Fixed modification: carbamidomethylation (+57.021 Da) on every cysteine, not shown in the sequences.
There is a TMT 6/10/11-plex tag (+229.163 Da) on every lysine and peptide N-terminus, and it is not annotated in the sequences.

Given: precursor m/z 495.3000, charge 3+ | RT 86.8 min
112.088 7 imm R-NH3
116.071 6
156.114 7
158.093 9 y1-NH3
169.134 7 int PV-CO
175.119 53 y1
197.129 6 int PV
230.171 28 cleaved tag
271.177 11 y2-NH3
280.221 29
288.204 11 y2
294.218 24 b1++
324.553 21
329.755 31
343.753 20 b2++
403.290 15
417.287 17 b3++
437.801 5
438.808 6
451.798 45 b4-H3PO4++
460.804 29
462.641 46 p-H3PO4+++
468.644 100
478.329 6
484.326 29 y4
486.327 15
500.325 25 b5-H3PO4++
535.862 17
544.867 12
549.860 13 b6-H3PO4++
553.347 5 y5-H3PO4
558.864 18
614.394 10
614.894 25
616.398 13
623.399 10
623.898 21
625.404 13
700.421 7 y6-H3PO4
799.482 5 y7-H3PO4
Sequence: KVFS(ph)PVIR (very strong, 99%)
Modified residues: phosphorylation on S4; Elemental formula: C61[13C]8H117N14[15N]2O17P; Theoretical neutral mass: 1482.8729 Da; Precursor error: +3.5 ppm; Intensity explained: 47%; Bonds covered: 6 of 7; Order taken from the database: P5-V6

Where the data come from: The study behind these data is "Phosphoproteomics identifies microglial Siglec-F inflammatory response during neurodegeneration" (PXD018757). Sample: Mus musculus. Recorded for this sample: method: TMT labelled, phosphopeptide enrichment, LC-MS/MS. Proteins were proteolysed with trypsin. Spectra were acquired by HCD fragmentation.